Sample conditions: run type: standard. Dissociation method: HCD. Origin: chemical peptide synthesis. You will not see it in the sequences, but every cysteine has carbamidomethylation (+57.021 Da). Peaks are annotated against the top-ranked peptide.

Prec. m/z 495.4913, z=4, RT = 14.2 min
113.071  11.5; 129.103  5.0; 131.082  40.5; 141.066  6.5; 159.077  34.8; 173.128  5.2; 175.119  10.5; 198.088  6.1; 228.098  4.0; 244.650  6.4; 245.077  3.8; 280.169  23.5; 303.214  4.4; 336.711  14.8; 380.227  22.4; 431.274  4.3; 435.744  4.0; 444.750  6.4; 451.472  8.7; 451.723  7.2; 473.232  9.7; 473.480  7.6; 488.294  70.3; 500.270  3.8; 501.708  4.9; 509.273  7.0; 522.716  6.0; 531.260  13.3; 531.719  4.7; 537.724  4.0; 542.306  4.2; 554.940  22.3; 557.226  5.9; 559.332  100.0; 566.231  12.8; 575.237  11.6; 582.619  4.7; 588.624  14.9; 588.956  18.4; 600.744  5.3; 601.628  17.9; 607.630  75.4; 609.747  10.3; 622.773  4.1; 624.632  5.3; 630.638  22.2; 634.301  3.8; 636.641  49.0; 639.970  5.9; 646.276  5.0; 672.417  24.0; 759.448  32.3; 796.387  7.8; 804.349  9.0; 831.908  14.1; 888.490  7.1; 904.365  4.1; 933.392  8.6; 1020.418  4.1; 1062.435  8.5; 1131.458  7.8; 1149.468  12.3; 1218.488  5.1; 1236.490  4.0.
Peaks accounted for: 559.332 [y5], 607.630 [y17(3+)], 488.294 [y4], 636.641 [y18(3+)], 131.082 [a2], 159.077 [b2], 759.448 [y7], 672.417 [y6], 280.169 [y5(2+)], 380.227 [y7(2+)], 554.940 [y15(3+)], 588.956 [y16(3+) iso1], 588.624 [y16(3+)], 336.711 [y6(2+)], 831.908 [y15(2+)], 531.260 [y14(3+)], 175.119 [y1], 796.387 [y14(2+)], 888.490 [y8], 509.273 [y9(2+)], 141.066 [b2-H2O], 244.650 [y4(2+)], 444.750 [y8(2+)], 198.088 [b3-H2O], 303.214 [y2], 431.274 [y3], 542.306 [y5-NH3], 537.724 [b11-NH3(2+)], 435.744 [y8-H2O(2+)], 245.077 [ED internal], 500.270 [y9-H2O(2+)]
Peptide call: ASGTASRSEDEESLAGQKR, probability 99%
Theoretical neutral mass: 1977.9352 Da
Precursor error: +0.5 ppm
Intensity explained: 72%
Cleavages seen: 14 of 18
Observed mass: 1977.936 Da
Order taken from the database: S6-D10